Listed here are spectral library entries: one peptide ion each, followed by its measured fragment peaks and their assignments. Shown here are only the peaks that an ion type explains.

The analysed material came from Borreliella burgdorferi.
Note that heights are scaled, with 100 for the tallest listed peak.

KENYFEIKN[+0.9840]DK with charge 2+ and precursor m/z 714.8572
120.082/84 immonium F
129.104/46 y1-H2O
130.088/24 y1-NH3
136.077/79 immonium Y
147.114/17 y1
230.152/6 a2
240.137/12 b2-H2O
244.132/15 y2-H2O
258.148/29 b2
355.165/13 b3-NH3
372.192/15 b3
425.186/25 int. NYF
747.389/100 y6
1057.526/48 y8
1154.539/6 y9-NH3
1171.571/46 y9
Conf.: high, 85%
Could also be: KENFYEIKN[+0.9840]DK, very low, 15%

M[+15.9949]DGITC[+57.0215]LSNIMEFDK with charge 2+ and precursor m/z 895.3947
120.081/23 immonium F
129.102/52 y1-H2O
130.086/11 y1-NH3
133.043/6 immonium C(cam)
147.113/23 y1
197.129/8 int. IT-H2O
199.071/10 b2-CH4SO
201.124/8 int. LS
215.139/6 int. IT
228.135/6 int. NI
256.093/15 b3-CH4SO
262.086/10 int. TC[+57.0215]
262.140/20 y2
263.070/100 b2
315.168/9 int. LSN
320.092/82 b3
375.171/6 int. ITC[+57.0215]
405.181/52 a4
409.209/33 y3
433.177/15 b4
516.213/5 b5-H2O
520.241/8 y4-H2O
523.188/5 int. MEFD
538.253/28 y4
669.294/47 y5
782.379/16 y6
983.454/54 y8
1096.537/35 y9
1256.569/46 y10
1339.615/6 y11-H2O
1357.618/73 y11
1358.621/73 y11+i
1470.694/10 y12
1527.721/9 y13
1528.724/12 y13+i
Conf.: very high, 99%

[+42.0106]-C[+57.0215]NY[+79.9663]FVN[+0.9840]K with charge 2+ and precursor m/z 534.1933
84.081/9 immonium K-NH3
120.081/100 immonium F
129.102/11 y1-H2O
147.113/21 y1
262.140/50 y2
361.207/31 y3
508.276/11 y4
Conf.: high, 90%